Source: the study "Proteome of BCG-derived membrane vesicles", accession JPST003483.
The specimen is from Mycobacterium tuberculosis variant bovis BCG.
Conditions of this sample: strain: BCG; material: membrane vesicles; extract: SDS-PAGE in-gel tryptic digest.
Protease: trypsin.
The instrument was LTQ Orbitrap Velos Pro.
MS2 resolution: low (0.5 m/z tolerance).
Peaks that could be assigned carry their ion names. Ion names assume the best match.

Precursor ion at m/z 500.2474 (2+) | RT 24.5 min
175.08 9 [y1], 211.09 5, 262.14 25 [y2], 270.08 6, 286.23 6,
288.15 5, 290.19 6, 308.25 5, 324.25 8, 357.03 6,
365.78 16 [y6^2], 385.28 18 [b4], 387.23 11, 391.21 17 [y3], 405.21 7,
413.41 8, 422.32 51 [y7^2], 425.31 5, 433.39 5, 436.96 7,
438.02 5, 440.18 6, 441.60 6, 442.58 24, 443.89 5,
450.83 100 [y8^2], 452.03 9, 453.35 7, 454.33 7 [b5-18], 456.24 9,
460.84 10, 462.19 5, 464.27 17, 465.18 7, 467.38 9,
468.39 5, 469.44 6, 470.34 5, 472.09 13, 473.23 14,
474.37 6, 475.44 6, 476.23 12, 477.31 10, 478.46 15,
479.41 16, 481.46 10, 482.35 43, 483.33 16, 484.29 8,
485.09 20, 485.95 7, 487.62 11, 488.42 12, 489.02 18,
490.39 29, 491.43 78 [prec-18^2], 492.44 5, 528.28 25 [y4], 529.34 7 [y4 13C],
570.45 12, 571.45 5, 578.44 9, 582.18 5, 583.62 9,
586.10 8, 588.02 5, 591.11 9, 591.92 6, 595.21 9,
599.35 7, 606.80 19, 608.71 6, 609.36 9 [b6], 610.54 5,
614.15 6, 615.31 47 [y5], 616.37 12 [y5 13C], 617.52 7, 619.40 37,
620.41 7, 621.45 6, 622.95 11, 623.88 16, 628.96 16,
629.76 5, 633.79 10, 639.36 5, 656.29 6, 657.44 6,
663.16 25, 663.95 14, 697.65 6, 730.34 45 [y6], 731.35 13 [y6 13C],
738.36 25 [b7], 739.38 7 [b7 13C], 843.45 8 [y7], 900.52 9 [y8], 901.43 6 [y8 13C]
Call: VGLDSHESR, 99%
Share of listed intensity explained: 40% | Bond coverage: 8 of 8 | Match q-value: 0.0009 | Protein's organism: Mycobacterium tuberculosis | Observed mass: 998.480 Da